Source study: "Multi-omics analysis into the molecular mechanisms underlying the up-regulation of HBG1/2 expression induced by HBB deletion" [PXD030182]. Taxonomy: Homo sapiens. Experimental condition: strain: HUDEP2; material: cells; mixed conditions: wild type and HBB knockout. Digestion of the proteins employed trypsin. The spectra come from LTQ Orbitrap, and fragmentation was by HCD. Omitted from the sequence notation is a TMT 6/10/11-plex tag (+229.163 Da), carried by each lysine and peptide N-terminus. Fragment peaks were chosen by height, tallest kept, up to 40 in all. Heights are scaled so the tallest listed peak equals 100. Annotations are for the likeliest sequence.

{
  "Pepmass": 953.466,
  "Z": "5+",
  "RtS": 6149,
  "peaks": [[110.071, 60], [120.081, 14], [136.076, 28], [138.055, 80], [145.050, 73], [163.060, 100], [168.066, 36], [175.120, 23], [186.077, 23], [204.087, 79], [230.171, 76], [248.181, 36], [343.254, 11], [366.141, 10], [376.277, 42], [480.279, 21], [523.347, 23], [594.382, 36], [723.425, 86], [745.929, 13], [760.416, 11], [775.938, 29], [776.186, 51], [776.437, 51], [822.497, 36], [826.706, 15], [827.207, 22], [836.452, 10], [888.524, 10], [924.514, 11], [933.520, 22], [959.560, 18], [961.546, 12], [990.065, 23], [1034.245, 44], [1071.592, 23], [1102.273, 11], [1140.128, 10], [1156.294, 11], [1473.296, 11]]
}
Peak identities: immonium H 110.07, immonium F 120.08, immonium Y 136.08, HexNAc fragment oxonium 138.06, HexNAc-2H2O oxonium 168.07, HexNAc-H2O oxonium 186.08, HexNAc oxonium 204.09, cleaved tag 230.17, HexHexNAc oxonium 366.14, y1 376.28, y6 2+ 480.28, y2 523.35, y3 594.38, y4 723.43, b9 2+ 745.93, Y1 4+ 775.94, Y1 4+ M+1 776.19, Y1 4+ M+2 776.44, y5 822.50, Y2 4+ 826.71, b12 2+ 888.52, y6 959.56, b13-NH3 2+ 961.55, Y1 3+ 1034.25
Candidates, best first:
1. FLTEVEKN[+1864.6342]ATALYHVEAFK via the M+1 peak, probability 90%
Cleavages seen: 8 of 18
From protein: Multiple inositol polyphosphate phosphatase 1 (MINPP1, Q9UNW1)
Protein positions: 235-253
Taxon: Homo sapiens
Stretches of unproven order: F1-A9, T10-L12